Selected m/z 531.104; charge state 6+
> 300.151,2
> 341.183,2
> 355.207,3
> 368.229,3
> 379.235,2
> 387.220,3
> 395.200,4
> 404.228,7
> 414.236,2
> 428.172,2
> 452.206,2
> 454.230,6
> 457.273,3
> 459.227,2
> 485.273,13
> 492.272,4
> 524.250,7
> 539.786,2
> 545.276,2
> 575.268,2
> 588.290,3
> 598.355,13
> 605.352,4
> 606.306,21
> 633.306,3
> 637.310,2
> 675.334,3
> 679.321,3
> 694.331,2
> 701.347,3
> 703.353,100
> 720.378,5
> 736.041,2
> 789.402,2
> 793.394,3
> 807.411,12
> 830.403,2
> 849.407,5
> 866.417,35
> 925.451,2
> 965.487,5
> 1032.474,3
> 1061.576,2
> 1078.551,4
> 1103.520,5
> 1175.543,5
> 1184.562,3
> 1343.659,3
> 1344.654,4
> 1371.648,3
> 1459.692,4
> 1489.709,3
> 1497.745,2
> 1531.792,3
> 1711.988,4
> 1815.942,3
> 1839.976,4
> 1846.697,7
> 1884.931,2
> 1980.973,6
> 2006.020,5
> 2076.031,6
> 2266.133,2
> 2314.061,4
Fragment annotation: 703.353 y6-17, 485.273 b5, 598.355 b6, 807.411 y7, 720.378 y6, 492.272 y4, 605.352 y5, 395.200 y7-18^2, 1078.551 y10, 355.207 y3, 414.236 b4, 789.402 b15^2, 539.786 y10^2
Sequences that fit:
1. KVADALTNAVAH(cam)VDDMPNALSALSDLHAHK (outside chance, 15%)
2. KVADALTNAVAHVDDM(cam)PNALSALSDLHAHK (outside chance, 5%)
3. KVADALTNAVAHVD(cam)DMPNALSALSDLHAHK (outside chance, 5%)
4. KVADALTNAVAHVDD(cam)MPNALSALSDLHAHK (outside chance, 5%)
5. none of these (favoured, 70%)
The fragments leave the site open.

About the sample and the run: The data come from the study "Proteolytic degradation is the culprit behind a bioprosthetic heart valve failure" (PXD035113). The material is from Homo sapiens. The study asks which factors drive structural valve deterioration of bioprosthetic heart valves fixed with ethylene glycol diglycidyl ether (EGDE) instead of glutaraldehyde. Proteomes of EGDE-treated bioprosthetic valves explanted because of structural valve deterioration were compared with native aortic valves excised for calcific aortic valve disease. The peptides come from proteins digested with trypsin. Analysis was carried out on maXis.